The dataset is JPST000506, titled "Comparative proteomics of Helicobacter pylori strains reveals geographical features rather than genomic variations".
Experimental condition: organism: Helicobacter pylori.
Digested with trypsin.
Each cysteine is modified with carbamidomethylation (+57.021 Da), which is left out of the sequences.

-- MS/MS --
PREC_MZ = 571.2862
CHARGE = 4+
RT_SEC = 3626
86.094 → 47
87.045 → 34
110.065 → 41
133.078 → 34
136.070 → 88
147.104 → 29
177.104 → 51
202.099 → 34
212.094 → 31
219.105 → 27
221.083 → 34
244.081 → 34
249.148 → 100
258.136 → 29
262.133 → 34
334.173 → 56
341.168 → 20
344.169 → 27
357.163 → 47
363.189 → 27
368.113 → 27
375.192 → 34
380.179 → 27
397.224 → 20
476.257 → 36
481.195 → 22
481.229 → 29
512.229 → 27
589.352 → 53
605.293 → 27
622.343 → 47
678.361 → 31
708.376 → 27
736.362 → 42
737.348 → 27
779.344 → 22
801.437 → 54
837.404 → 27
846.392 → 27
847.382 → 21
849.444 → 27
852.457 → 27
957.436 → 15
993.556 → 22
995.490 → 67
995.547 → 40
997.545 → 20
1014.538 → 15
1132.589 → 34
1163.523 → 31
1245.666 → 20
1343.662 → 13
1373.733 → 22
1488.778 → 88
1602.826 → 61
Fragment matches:
m/z 86.09: imm(L/I)
m/z 334.17: b3
m/z 476.26: internal QTFV
m/z 678.36: y11-H2O++
m/z 736.36: y6-NH3
m/z 801.44: y13++
m/z 849.44: y7-NH3
m/z 995.55: y8
m/z 1132.59: y9
m/z 1245.67: y10
m/z 1373.73: y11
m/z 1488.78: y12
Proposed sequence: LYGM(ox)VTLDQIHEIMQTFVK (uncertain)